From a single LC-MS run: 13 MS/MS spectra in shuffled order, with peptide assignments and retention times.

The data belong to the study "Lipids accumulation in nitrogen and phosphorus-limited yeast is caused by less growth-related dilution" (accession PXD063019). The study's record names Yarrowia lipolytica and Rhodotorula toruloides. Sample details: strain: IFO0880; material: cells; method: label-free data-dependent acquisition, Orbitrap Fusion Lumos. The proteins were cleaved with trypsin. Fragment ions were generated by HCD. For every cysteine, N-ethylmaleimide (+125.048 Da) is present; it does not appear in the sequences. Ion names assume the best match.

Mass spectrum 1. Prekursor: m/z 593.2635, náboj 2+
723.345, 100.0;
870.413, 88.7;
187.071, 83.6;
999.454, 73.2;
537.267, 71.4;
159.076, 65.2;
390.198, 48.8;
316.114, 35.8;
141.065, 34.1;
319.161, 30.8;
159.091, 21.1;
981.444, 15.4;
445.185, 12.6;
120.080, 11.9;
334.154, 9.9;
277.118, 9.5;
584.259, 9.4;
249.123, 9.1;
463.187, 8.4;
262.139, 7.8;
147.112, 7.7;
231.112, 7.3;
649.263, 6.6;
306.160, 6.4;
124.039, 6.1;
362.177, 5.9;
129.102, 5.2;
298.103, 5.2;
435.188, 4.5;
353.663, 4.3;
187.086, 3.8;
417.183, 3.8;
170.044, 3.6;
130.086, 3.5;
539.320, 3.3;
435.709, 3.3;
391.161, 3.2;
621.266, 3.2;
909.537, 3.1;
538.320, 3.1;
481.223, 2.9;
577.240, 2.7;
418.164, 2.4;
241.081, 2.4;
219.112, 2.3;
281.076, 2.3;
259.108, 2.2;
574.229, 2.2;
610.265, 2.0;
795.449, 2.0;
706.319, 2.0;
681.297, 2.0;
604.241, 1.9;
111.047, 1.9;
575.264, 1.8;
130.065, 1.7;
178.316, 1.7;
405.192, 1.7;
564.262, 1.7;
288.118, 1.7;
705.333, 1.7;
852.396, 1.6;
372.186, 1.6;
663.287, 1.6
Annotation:
| m/z | ion |
|---|---|
| 147.112 | y1 +K |
| 262.139 | y2 +D |
| 319.161 | y3 +G |
| 390.198 | y4 +A |
| 537.267 | y5 +F |
| 723.345 | y6 +W |
| 362.177 | y6++ |
| 870.413 | y7 +F |
| 435.709 | y7++ |
| 999.454 | y8 +E |
| 187.071 | b2 +GE |
| 316.114 | b3 +E |
| 649.263 | b5 +FW |
| 129.102 | y1-H2O |
| 130.086 | y1-NH3 |
| 372.186 | y4-H2O |
| 705.333 | y6-H2O |
| 706.319 | y6-NH3 |
| 353.663 | y6-NH3++ |
| 852.396 | y7-H2O |
| 981.444 | y8-H2O |
| 298.103 | b3-H2O |
| 159.076 | a2 |
| 288.118 | a3 |
| 621.266 | a5 |
| 584.259 | prec-H2O++ |
| 219.112 | int. FA |
| 249.123 | int. EF-CO |
| 259.108 | int. EF-H2O |
| 277.118 | int. EF |
| 306.160 | int. FW-CO |
| 334.154 | int. FW |
| 391.161 | int. FAGD |
| 405.192 | int. WFA |
| 481.223 | int. FWF |
| 610.265 | int. EFWF |
| 120.080 | imm. F |
| 159.091 | imm. W |
Call: GEEFWFAGDK
Confidence: 99%
Runners-up: none in contention
Recorded at 63.4 min

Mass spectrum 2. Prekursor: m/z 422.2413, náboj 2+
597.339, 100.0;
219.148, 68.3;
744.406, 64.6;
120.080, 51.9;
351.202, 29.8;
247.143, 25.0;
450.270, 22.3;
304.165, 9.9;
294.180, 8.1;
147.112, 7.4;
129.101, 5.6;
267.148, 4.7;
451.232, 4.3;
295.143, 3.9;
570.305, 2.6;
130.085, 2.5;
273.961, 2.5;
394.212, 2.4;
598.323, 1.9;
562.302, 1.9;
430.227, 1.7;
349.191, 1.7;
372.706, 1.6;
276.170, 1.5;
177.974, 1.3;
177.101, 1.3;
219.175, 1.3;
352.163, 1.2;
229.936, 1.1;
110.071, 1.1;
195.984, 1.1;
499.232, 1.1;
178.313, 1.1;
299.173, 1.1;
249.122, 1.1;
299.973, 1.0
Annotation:
| m/z | ion |
|---|---|
| 147.112 | y1 +K |
| 294.180 | y2 +F |
| 351.202 | y3 +G |
| 450.270 | y4 +V |
| 597.339 | y5 +F |
| 299.173 | y5++ |
| 744.406 | y6 +F |
| 372.706 | y6++ |
| 247.143 | b2 +VF |
| 394.212 | b3 +F |
| 129.101 | y1-H2O |
| 130.085 | y1-NH3 |
| 276.170 | y2-H2O |
| 219.148 | a2 |
| 267.148 | int. FF-CO |
| 295.143 | int. FF |
| 304.165 | int. FVG |
| 451.232 | int. FFVG |
| 120.080 | imm. F |
Call: VFFVGFK
Confidence: 99%
Runners-up: none in contention
Recorded at 68.4 min

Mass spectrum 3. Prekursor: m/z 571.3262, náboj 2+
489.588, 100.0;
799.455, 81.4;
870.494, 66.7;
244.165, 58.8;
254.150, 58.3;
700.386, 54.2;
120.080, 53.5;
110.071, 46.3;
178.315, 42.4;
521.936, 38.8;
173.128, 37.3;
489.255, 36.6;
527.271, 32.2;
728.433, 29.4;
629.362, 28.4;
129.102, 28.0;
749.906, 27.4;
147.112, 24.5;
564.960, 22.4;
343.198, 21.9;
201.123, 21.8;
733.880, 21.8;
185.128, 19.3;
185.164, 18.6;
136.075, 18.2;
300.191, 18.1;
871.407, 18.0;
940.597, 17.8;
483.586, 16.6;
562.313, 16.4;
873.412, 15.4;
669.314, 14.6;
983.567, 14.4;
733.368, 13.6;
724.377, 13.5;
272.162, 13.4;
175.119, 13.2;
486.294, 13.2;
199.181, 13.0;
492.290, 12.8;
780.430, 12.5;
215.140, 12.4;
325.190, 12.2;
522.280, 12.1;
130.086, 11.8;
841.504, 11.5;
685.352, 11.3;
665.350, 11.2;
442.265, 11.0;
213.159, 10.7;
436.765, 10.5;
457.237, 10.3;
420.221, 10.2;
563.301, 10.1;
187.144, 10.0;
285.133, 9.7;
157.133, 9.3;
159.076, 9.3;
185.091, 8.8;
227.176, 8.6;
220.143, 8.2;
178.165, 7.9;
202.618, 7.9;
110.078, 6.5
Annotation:
| m/z | ion |
|---|---|
| 147.112 | y1 +K |
| 244.165 | y2 +P |
| 700.386 | y6 |
| 799.455 | y7 +V |
| 870.494 | y8 +A |
| 983.567 | y9 +L |
| 492.290 | y9++ |
| 159.076 | b2 +GT |
| 272.162 | b3 +L |
| 343.198 | b4 +A |
| 442.265 | b5 +V |
| 129.102 | y1-H2O |
| 130.086 | y1-NH3 |
| 254.150 | b3-H2O |
| 325.190 | b4-H2O |
Call: GTLAVDLEVPK
Confidence: 99%
Runners-up: none in contention
Recorded at 63.0 min

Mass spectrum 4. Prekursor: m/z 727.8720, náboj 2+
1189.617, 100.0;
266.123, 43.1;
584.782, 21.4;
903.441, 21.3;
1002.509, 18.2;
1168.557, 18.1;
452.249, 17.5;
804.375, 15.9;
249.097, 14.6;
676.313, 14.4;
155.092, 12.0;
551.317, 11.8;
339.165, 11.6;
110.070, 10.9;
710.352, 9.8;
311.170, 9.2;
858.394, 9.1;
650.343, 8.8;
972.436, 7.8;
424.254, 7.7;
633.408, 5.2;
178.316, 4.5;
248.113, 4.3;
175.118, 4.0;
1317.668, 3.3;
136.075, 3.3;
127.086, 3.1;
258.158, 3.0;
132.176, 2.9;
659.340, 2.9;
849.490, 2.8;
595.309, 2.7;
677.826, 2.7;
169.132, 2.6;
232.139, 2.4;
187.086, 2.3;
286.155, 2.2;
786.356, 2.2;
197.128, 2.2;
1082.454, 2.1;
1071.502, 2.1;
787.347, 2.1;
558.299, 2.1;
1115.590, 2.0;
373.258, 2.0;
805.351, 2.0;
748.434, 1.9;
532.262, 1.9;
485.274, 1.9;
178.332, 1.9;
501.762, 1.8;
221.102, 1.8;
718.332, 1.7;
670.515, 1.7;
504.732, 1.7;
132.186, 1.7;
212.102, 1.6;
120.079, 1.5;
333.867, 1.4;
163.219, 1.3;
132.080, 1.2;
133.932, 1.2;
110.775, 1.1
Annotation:
| m/z | ion |
|---|---|
| 175.118 | y1 +R |
| 373.258 | y3 +VV |
| 633.408 | y5 +FL |
| 748.434 | y6 +D |
| 849.490 | y7 +T |
| 1189.617 | y10 +PNE |
| 595.309 | y10++ |
| 1317.668 | y11 +Q |
| 659.340 | y11++ |
| 266.123 | b2 +HQ |
| 650.343 | y11-H2O++ |
| 248.113 | b2-H2O |
| 249.097 | b2-NH3 |
| 212.102 | int. PN |
| 110.070 | imm. H |
| 120.079 | imm. F |
Call: HQPNETDFLVVR
Confidence: 99%
Runners-up: none in contention
Recorded at 52.0 min

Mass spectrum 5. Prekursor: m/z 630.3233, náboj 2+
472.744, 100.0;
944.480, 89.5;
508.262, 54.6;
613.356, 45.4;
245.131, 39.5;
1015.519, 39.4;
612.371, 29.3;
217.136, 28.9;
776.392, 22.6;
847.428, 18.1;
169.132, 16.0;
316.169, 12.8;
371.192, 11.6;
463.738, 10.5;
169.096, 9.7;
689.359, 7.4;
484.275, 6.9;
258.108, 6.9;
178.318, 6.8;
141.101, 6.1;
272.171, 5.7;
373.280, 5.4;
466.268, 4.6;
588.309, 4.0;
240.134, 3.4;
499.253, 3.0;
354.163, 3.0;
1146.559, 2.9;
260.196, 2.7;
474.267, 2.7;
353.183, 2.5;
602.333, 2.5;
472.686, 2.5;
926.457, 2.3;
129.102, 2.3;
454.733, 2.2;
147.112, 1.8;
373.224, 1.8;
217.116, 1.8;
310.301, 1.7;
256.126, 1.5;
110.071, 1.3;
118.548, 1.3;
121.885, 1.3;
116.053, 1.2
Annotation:
| m/z | ion |
|---|---|
| 272.171 | y2 +PR |
| 373.224 | y3 +T |
| 474.267 | y4 +T |
| 588.309 | y5 +N |
| 689.359 | y6 +T |
| 776.392 | y7 +S |
| 847.428 | y8 +A |
| 944.480 | y9 +P |
| 472.744 | y9++ |
| 1015.519 | y10 +A |
| 508.262 | y10++ |
| 1146.559 | y11 +M |
| 245.131 | b2 +LM |
| 316.169 | b3 +A |
| 463.738 | y9-H2O++ |
| 499.253 | y10-H2O++ |
| 217.136 | a2 |
| 141.101 | int. AP-CO |
| 169.096 | int. AP |
| 240.134 | int. APA |
Call: LMAPASTNTTPR
Confidence: 99%
Runners-up: none in contention
Recorded at 31.6 min

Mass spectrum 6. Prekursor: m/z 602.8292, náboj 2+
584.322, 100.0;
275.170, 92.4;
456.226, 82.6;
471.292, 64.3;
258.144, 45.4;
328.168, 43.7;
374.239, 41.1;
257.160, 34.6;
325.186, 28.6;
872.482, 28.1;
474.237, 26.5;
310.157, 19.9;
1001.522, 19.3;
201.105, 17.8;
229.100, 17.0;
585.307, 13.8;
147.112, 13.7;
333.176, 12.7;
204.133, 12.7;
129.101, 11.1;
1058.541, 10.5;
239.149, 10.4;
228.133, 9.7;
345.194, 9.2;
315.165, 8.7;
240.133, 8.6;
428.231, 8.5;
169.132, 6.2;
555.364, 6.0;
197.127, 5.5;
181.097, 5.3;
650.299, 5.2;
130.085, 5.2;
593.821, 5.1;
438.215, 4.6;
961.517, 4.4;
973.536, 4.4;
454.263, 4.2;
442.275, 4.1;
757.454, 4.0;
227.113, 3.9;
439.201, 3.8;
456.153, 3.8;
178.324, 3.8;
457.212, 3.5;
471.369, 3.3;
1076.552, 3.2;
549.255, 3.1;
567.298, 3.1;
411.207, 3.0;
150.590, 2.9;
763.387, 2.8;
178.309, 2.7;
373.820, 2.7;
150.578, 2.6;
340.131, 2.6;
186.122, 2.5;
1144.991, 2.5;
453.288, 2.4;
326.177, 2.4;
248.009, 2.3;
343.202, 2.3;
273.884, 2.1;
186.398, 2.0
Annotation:
| m/z | ion |
|---|---|
| 147.112 | y1 +K |
| 204.133 | y2 +G |
| 333.176 | y3 +E |
| 549.255 | y5 +TD |
| 650.299 | y6 +T |
| 763.387 | y7 +I |
| 961.517 | y9 +VV |
| 442.275 | b4 |
| 555.364 | b5 +I |
| 757.454 | b7 +TT |
| 872.482 | b8 +D |
| 1001.522 | b9 +E |
| 1058.541 | b10 +G |
| 129.101 | y1-H2O |
| 130.085 | y1-NH3 |
| 186.122 | y2-H2O |
| 315.165 | y3-H2O |
| 227.113 | b2-NH3 |
| 326.177 | b3-NH3 |
| 428.231 | b8-NH3++ |
| 593.821 | prec-H2O++ |
Call: SRVVITTDEGK
Confidence: 99%
Runners-up: none in contention
Recorded at 23.1 min

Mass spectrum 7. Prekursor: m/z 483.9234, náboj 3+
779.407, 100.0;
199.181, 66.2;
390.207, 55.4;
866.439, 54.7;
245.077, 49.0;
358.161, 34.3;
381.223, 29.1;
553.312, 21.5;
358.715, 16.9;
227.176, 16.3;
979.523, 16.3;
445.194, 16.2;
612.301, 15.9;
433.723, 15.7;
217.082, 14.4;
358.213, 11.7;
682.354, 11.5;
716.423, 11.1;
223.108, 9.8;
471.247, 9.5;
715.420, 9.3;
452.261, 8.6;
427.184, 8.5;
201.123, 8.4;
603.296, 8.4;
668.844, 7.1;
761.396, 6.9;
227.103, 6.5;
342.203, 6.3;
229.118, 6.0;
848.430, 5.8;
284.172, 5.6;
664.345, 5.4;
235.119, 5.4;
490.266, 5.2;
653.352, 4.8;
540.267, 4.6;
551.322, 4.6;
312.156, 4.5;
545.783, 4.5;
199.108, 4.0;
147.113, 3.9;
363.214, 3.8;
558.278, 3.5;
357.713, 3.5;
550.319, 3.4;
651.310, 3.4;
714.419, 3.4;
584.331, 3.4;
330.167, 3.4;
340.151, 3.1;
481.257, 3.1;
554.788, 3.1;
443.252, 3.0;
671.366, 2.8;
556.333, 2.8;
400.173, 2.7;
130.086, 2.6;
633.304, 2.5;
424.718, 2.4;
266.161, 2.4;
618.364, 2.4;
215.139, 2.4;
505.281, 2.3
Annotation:
| m/z | ion |
|---|---|
| 147.113 | y1 +K |
| 284.172 | y2 +H |
| 381.223 | y3 +P |
| 452.261 | y4 +A |
| 553.312 | y5 +T |
| 682.354 | y6 +E |
| 779.407 | y7 +P |
| 390.207 | y7++ |
| 866.439 | y8 +S |
| 433.723 | y8++ |
| 979.523 | y9 +L |
| 490.266 | y9++ |
| 554.788 | y10++ +E |
| 612.301 | y11++ +D |
| 668.844 | y12++ +L |
| 227.176 | b2 +LL |
| 342.203 | b3 +D |
| 471.247 | b4 +E |
| 584.331 | b5 +L |
| 671.366 | b6 +S |
| 130.086 | y1-NH3 |
| 266.161 | y2-H2O |
| 363.214 | y3-H2O |
| 664.345 | y6-H2O |
| 761.396 | y7-H2O |
| 848.430 | y8-H2O |
| 424.718 | y8-H2O++ |
| 481.257 | y9-H2O++ |
| 545.783 | y10-H2O++ |
| 603.296 | y11-H2O++ |
| 653.352 | b6-H2O |
| 199.181 | a2 |
| 443.252 | a4 |
| 556.333 | a5 |
| 199.108 | int. PE-CO |
| 201.123 | int. LS |
| 217.082 | int. DE-CO |
| 227.103 | int. PE |
| 229.118 | int. LD |
| 235.119 | int. PH |
| 245.077 | int. DE |
| 312.156 | int. ELS-H2O |
| 330.167 | int. ELS |
| 340.151 | int. LDE-H2O |
| 358.161 | int. LDE |
| 445.194 | int. DELS |
| 633.304 | int. PETAPH |
Call: LLDELSPETAPHK
Confidence: 99%
Runners-up: none in contention
Recorded at 46.6 min

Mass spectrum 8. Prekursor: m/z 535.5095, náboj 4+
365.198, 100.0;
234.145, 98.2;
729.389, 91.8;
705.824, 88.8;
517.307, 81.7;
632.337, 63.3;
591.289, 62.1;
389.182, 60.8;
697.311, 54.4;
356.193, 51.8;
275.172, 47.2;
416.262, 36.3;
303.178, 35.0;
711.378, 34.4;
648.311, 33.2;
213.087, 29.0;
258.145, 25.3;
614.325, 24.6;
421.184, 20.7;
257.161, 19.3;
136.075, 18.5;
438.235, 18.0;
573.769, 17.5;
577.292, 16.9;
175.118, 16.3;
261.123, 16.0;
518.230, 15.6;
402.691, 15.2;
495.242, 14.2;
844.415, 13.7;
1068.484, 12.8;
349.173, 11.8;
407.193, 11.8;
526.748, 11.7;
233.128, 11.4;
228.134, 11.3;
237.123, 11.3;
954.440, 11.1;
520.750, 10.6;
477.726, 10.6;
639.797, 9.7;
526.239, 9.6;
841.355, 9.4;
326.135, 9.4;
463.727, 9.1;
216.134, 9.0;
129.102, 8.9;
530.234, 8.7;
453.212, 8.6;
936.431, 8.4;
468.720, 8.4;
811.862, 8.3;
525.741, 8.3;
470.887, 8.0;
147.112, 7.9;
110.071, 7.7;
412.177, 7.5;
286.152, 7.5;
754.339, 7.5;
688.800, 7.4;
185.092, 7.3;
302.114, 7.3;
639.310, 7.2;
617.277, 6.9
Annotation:
| m/z | ion |
|---|---|
| 175.118 | y1 +R |
| 303.178 | y2 +Q |
| 416.262 | y3 +L |
| 517.307 | y4 +T |
| 632.337 | y5 +D |
| 729.389 | y6 +P |
| 365.198 | y6++ |
| 844.415 | y7 +D |
| 530.234 | b4 |
| 841.355 | b7 +SHS |
| 421.184 | b7++ |
| 954.440 | b8 +I |
| 477.726 | b8++ |
| 1068.484 | b9 +N |
| 591.289 | b10++ +L |
| 648.311 | b11++ +N |
| 705.824 | b12++ +D |
| 470.887 | b12+++ |
| 811.862 | b14++ +PD |
| 286.152 | y2-NH3 |
| 614.325 | y5-H2O |
| 711.378 | y6-H2O |
| 356.193 | y6-H2O++ |
| 412.177 | b7-H2O++ |
| 936.431 | b8-H2O |
| 468.720 | b8-H2O++ |
| 525.741 | b9-H2O++ |
| 526.239 | b9-NH3++ |
| 639.310 | b11-H2O++ |
| 639.797 | b11-NH3++ |
| 697.311 | b12-NH3++ |
| 237.123 | a2 |
| 185.092 | int. DP-CO |
| 213.087 | int. DP |
| 228.134 | int. IN |
| 110.071 | imm. H |
| 136.075 | imm. Y |
Call: YTHQSHSINLNDPDTLQR
Confidence: 99%
Runners-up: none in contention
Recorded at 36.0 min

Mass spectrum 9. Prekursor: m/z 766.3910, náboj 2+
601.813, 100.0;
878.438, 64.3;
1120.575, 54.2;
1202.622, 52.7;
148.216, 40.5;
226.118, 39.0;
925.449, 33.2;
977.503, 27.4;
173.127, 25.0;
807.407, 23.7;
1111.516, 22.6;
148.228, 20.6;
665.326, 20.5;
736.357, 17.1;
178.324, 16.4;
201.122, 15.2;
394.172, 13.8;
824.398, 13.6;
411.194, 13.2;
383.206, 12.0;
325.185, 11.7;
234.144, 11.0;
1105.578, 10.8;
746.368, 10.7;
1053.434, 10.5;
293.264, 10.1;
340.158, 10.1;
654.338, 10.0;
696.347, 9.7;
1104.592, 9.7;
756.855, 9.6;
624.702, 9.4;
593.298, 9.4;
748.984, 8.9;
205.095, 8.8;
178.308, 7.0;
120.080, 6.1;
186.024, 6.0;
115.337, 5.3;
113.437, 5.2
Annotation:
| m/z | ion |
|---|---|
| 234.144 | y2 +SK |
| 665.326 | y7 |
| 736.357 | y8 +A |
| 807.407 | y9 +A |
| 878.438 | y10 +A |
| 977.503 | y11 +V |
| 1105.578 | y12 +Q |
| 1202.622 | y13 +P |
| 601.813 | y13++ |
| 201.122 | b2 +SL |
| 654.338 | b6 |
| 593.298 | y13-NH3++ |
| 173.127 | a2 |
| 226.118 | int. PQ |
| 325.185 | int. PQV |
Call: SLEPQVAAAGGMSVSK
Confidence: 99%
Runners-up: none in contention
Recorded at 48.4 min

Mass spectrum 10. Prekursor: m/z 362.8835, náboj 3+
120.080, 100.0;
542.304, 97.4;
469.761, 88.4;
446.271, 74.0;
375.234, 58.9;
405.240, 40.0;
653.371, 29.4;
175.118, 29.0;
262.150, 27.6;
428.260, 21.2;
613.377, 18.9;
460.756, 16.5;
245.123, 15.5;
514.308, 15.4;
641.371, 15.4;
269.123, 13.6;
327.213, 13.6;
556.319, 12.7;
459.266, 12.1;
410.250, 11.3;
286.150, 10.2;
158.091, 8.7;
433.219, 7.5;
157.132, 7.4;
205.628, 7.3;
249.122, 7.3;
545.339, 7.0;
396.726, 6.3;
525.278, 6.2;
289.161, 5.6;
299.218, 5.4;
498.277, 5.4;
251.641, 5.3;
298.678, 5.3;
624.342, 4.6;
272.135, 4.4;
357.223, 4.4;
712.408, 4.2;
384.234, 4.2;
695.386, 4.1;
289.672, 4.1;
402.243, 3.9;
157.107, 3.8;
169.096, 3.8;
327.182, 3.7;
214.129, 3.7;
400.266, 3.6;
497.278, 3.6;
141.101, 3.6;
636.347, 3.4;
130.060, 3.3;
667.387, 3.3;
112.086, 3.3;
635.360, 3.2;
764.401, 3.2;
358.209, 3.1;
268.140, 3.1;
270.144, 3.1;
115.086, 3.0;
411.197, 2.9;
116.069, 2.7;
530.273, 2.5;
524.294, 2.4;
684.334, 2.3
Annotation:
| m/z | ion |
|---|---|
| 175.118 | y1 +R |
| 262.150 | y2 +S |
| 375.234 | y3 +I |
| 446.271 | y4 +A |
| 545.339 | y5 +V |
| 214.129 | b2 +RG |
| 327.213 | b3 +L |
| 428.260 | b4 +T |
| 542.304 | b5 +N |
| 641.371 | b6 +V |
| 712.408 | b7 +A |
| 157.107 | y1-H2O |
| 158.091 | y1-NH3 |
| 245.123 | y2-NH3 |
| 357.223 | y3-H2O |
| 358.209 | y3-NH3 |
| 410.250 | b4-H2O |
| 205.628 | b4-H2O++ |
| 524.294 | b5-H2O |
| 525.278 | b5-NH3 |
| 624.342 | b6-NH3 |
| 695.386 | b7-NH3 |
| 299.218 | a3 |
| 400.266 | a4 |
| 514.308 | a5 |
| 613.377 | a6 |
| 112.086 | imm. R-NH3 |
Call: RGLTNVAISR
Confidence: 99%
Runners-up: none in contention
Recorded at 31.4 min

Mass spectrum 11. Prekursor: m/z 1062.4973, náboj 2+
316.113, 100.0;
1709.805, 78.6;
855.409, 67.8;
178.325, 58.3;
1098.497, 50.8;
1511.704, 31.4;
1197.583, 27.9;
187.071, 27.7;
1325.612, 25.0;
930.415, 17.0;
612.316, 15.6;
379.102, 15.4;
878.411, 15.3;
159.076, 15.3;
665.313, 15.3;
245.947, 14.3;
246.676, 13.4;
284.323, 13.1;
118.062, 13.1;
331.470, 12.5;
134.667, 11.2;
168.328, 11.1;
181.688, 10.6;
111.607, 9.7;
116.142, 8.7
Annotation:
| m/z | ion |
|---|---|
| 665.313 | y6 |
| 878.411 | y8 +NV |
| 1098.497 | y10 +GY |
| 1197.583 | y11 +V |
| 1325.612 | y12 +Q |
| 1511.704 | y13 +W |
| 1709.805 | y15 +PT |
| 855.409 | y15++ |
| 187.071 | b2 +DA |
| 316.113 | b3 +E |
| 159.076 | a2 |
| 612.316 | int. PTWQV |
Call: DAEVPTWQVGYNVESSNTK
Confidence: 99%
Runners-up: none in contention
Recorded at 62.2 min

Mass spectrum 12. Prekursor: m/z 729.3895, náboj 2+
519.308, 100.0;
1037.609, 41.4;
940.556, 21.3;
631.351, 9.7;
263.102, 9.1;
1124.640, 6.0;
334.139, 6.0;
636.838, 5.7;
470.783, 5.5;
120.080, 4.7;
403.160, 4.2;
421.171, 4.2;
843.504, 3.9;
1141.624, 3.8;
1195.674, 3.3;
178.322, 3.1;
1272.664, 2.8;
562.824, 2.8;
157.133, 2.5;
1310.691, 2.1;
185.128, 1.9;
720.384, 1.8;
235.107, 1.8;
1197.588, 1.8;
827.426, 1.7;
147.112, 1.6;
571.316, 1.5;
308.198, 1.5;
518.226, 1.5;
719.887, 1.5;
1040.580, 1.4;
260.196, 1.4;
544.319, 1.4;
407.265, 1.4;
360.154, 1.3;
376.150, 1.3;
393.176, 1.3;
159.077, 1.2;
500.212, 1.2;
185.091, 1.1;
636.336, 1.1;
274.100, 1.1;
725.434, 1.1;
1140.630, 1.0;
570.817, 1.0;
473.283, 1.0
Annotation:
| m/z | ion |
|---|---|
| 473.283 | y4 |
| 544.319 | y5 +A |
| 631.351 | y6 +S |
| 843.504 | y8 +LV |
| 940.556 | y9 +P |
| 470.783 | y9++ |
| 1037.609 | y10 +P |
| 519.308 | y10++ |
| 1124.640 | y11 +S |
| 562.824 | y11++ |
| 1195.674 | y12 +A |
| 263.102 | b2 +FD |
| 334.139 | b3 +A |
| 421.171 | b4 +S |
| 518.226 | b5 +P |
| 827.426 | b8 +PLV |
| 403.160 | b4-H2O |
| 500.212 | b5-H2O |
| 235.107 | a2 |
| 393.176 | a4 |
| 720.384 | prec-H2O++ |
| 157.133 | int. AL-CO |
| 159.077 | int. AS |
| 185.091 | int. SP |
| 185.128 | int. AL |
| 274.100 | int. DAS |
| 308.198 | int. PPL |
| 407.265 | int. PPLV |
| 120.080 | imm. F |
Call: FDASPPLVSALNAR
Confidence: 99%
Runners-up: none in contention
Recorded at 69.8 min

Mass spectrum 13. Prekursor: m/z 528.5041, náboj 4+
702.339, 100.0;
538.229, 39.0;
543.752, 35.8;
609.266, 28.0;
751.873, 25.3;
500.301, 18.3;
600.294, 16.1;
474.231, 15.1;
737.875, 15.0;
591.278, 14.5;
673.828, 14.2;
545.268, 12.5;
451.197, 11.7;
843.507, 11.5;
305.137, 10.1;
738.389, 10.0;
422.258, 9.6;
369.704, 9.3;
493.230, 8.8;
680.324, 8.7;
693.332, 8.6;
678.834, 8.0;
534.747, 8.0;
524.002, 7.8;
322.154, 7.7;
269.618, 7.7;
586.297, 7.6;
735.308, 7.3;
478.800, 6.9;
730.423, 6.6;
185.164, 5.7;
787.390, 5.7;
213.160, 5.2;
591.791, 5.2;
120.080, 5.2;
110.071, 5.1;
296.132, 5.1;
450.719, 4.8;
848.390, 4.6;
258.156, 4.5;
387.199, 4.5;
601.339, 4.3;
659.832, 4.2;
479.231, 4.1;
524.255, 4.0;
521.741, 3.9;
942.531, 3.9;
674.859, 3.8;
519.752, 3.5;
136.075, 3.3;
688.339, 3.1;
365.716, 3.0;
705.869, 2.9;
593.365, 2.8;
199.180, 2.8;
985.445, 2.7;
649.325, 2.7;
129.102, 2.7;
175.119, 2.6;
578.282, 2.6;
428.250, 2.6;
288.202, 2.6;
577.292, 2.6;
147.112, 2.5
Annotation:
| m/z | ion |
|---|---|
| 175.119 | y1 +R |
| 322.154 | y2 +M(ox) |
| 451.197 | y3 +E |
| 538.229 | y4 +S |
| 269.618 | y4++ |
| 609.266 | y5 +A |
| 305.137 | y5++ |
| 735.308 | b6 |
| 848.390 | b7 +L |
| 985.445 | b8 +H |
| 493.230 | b8++ |
| 543.752 | b9++ +T |
| 600.294 | b10++ +L |
| 673.828 | b11++ +F |
| 702.339 | b12++ +G |
| 751.873 | b13++ +V |
| 787.390 | b14++ +A |
| 258.156 | y2-CH4SO |
| 387.199 | y3-CH4SO |
| 474.231 | y4-CH4SO |
| 545.268 | y5-CH4SO |
| 296.132 | y5-H2O++ |
| 534.747 | b9-H2O++ |
| 693.332 | b12-H2O++ |
| 524.002 | prec-H2O++++ |
| 110.071 | imm. H |
| 120.080 | imm. F |
| 524.255 | prec-H2O++++ iso1 |
Call: SFNRDDLHTLFGVASEM(ox)R
Confidence: 99%
Runners-up: none in contention
Recorded at 62.7 min